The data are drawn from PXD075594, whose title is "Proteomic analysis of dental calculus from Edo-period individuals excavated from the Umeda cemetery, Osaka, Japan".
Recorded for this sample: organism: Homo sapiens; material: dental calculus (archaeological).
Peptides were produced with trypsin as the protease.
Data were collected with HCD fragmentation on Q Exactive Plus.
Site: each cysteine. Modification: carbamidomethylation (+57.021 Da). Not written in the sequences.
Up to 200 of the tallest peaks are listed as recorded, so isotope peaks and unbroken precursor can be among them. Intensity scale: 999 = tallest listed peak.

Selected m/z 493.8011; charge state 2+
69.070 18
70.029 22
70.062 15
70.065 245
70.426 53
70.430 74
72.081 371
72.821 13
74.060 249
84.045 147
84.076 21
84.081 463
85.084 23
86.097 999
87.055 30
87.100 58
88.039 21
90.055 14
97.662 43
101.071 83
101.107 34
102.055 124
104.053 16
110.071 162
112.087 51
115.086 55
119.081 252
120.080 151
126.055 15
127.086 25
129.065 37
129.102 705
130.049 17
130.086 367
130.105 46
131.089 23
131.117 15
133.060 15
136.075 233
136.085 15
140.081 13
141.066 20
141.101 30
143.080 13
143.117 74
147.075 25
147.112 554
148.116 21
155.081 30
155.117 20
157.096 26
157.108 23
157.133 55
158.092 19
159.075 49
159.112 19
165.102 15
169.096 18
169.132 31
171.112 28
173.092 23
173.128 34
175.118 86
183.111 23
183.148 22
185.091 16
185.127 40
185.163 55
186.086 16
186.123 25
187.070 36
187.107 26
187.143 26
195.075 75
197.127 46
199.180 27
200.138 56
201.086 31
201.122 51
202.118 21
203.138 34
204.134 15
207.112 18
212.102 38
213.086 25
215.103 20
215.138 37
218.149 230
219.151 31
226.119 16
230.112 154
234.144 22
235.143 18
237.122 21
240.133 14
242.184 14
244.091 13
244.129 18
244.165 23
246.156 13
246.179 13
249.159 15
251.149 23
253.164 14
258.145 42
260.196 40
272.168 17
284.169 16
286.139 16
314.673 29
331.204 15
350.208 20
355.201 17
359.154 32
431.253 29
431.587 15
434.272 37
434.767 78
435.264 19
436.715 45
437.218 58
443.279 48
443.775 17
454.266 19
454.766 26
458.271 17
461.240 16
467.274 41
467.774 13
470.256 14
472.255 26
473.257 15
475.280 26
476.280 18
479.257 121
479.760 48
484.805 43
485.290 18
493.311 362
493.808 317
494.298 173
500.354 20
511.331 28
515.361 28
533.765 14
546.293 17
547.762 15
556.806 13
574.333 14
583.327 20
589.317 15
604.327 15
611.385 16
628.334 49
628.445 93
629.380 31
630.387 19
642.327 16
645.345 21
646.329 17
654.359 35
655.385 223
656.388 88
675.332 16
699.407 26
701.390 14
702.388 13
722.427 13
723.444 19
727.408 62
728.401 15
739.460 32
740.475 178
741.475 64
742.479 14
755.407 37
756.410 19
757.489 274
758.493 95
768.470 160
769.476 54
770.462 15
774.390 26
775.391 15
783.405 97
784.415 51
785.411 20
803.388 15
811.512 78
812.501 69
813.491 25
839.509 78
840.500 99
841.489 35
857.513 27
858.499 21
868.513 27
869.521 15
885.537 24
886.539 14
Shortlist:
* TQELRVLK - firm, 99%
PTMs: none
Chemical formula: C43H79N13O13
Monoisotopic mass: 985.5920 Da
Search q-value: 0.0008
Interpreted peaks: imm(V) 72.081; a1 74.060; imm(E-H2O) 84.045; imm(K-NH3) 84.081; imm(K-NH3) 13C 85.084; imm(L/I) 86.097; imm(L/I) 13C 87.100; imm(Q) 101.071; imm(K) 101.107; imm(E) 102.055; imm(R-NH3) 112.087; y1-H2O 129.102; y1-NH3 130.086; y1-H2O 13C 130.105; y1-NH3 13C 131.089; y1 147.112; y1 13C 148.116; a2 202.118; b2-H2O 212.102; b2-NH3 213.086; b2 230.112; y2-H2O 242.184; y2 260.196; b5++ 314.673; b6-H2O++ 355.201; b3 359.154; y7-H2O++ 434.272; y7-NH3++ 434.767; y7-NH3++ 13C 435.264; y7++ 443.279; p-NH3++ 485.290; y4 515.361; b5 628.334; y5 628.445; a6 699.407; b6 727.408; y6-NH3 740.475; y6-NH3 13C 741.475; y6-NH3 13C2 742.479; y6 757.489; y6 13C 758.493; b7 840.500; y7-NH3 868.513; y7-NH3 13C 869.521; y7 885.537; y7 13C 886.539